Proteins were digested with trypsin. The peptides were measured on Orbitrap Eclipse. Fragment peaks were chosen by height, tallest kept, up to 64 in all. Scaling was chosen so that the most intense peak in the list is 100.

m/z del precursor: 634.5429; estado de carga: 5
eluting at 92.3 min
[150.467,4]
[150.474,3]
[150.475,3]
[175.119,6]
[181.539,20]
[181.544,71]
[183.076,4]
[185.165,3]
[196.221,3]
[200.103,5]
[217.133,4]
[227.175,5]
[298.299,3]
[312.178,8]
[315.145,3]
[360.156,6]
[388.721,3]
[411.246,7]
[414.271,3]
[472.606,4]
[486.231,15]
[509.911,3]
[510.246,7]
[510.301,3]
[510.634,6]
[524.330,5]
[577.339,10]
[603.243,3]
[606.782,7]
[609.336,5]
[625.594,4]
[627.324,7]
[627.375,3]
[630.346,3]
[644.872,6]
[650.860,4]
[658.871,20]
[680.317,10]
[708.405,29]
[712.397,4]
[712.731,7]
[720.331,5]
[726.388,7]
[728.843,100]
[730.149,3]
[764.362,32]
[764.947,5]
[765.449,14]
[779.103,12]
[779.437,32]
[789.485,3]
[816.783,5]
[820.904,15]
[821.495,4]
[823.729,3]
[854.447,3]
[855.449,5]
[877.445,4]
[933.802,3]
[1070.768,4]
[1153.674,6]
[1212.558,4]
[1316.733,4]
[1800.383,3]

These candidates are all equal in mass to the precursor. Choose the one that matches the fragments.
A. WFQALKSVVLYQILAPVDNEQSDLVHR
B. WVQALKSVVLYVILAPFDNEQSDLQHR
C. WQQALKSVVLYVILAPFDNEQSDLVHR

WQQALKSVVLYVILAPFDNEQSDLVHR (C). A count of matched b and y ions gives 8 for A, 2 for B and 24 for C.

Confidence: very strong, 99%
Peak assignments:
mz,ion
175.119,y1
200.103,int QA
227.175,int IL
312.178,y2
315.145,b2
360.156,int PFD
411.246,y3
414.271,int KSVV
486.231,y12 3+
509.911,y13 3+
524.330,y4
577.339,b10 2+
603.243,int PFDNE
606.782,y10 2+
627.324,b5
658.871,b11 2+
680.317,y11 2+
708.405,b12 2+
720.331,y12-NH3 2+
726.388,y6
728.843,y12 2+
764.362,y13 2+
764.947,b13 2+
820.904,y14 2+
821.495,b14 2+
854.447,y7
877.445,y15 2+
1153.674,b10
1212.558,y10
1316.733,b11